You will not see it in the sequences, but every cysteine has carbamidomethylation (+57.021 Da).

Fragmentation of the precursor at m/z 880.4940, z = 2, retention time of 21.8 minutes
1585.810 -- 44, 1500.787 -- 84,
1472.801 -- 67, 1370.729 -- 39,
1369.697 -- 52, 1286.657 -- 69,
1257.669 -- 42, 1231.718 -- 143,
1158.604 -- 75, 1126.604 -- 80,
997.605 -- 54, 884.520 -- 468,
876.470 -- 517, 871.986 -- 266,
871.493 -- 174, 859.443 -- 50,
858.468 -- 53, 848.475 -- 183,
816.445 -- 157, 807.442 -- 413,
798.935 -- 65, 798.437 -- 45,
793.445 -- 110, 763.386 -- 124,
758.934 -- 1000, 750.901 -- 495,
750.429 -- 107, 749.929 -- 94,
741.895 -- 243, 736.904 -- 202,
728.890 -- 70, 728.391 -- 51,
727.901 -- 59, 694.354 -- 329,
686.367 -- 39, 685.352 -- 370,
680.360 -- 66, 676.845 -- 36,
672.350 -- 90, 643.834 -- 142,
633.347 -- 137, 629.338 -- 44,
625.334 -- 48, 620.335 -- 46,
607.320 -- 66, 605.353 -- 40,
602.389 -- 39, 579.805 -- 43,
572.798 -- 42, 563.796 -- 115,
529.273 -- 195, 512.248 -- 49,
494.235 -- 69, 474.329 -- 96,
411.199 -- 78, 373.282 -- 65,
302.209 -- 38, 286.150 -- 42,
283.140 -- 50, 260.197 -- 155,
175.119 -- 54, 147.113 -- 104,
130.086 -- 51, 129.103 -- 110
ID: KDERPHLPGQQTILK (0.99)
Modifications: none
Elemental formula: C77H130N24O23
Error: -0.4 ppm
Share of listed intensity explained: 81%
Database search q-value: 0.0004
Observed mass: 1758.973 Da
Stretches of unproven order: E3-R4, P5-H6, P8-Q10
Marked peaks: 129.103 = y1-H2O; 130.086 = y1-NH3; 147.113 = y1; 260.197 = y2; 283.140 = int PGQ; 286.150 = int ER; 373.282 = y3; 411.199 = int PGQQ; 474.329 = y4; 512.248 = b4-NH3; 529.273 = b4; 579.805 = b10++; 602.389 = y5; 625.334 = int PGQQTI; 643.834 = b11++; 685.352 = b12-H2O++; 694.354 = b12++; 741.895 = b13-H2O++; 749.929 = y13-H2O++; 750.429 = y13-H2O++ isotope; 750.901 = b13++; 758.934 = y13++; 763.386 = b6; 798.437 = b14-H2O++; 798.935 = b14-NH3++; 807.442 = b14++; 816.445 = y14++; 848.475 = a7; 859.443 = b7-NH3; 871.493 = p-H2O++; 871.986 = p-NH3++; 876.470 = b7; 884.520 = y8; 997.605 = y9; 1158.604 = b10; 1231.718 = y11; 1286.657 = b11; 1369.697 = b12-H2O; 1472.801 = a13; 1500.787 = b13

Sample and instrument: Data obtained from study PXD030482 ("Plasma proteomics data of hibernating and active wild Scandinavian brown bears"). The biological source of the sample is Ursus arctos arctos. Sample conditions: material: blood plasma (EDTA); extract: 50K MWCO filter permeate. Cleavage enzyme: trypsin. Precursors were fragmented using HCD; instrument: Q Exactive HF.